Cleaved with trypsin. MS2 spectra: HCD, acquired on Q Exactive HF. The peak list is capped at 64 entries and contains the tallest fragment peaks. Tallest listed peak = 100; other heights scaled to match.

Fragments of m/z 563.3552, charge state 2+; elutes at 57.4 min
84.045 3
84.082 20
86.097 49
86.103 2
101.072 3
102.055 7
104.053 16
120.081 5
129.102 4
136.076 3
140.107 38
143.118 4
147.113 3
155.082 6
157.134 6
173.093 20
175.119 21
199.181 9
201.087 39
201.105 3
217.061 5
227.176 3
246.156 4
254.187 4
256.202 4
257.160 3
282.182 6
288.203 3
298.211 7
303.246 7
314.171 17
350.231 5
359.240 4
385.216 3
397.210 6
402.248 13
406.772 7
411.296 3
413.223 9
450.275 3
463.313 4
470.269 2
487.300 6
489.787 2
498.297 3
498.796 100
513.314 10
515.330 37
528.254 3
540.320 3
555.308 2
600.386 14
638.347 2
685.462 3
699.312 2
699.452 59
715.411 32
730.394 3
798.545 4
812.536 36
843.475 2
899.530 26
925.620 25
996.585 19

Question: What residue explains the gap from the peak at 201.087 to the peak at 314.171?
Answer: A difference of 113.084 is observed; it matches leucine or isoleucine (L/I), residue mass 113.084.

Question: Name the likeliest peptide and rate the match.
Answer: {"AELLK[+56.0262]INLR": "90%"}

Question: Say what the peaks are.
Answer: 84.045 immonium E-18; 86.097 immonium L/I; 102.055 immonium E; 173.093 a2; 175.119 y1; 199.181 internal LL-28; 201.087 b2; 227.176 internal LL; 288.203 y2; 298.211 internal LK[+56.0262]; 314.171 b3; 350.231 y5^2; 385.216 y3-17; 402.248 y3; 406.772 y6^2; 411.296 internal LLK[+56.0262]; 463.313 y7^2; 515.330 y4; 699.452 y5; 812.536 y6; 925.620 y7

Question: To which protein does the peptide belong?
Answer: Katanin p60 ATPase-containing subunit A-like 1 (KATNAL1, Q9BW62), residues 387 to 395.

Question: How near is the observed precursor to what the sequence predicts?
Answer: The computed m/z is 563.3531; the error is therefore +3.6 ppm.

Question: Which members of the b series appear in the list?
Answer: b2 and b3.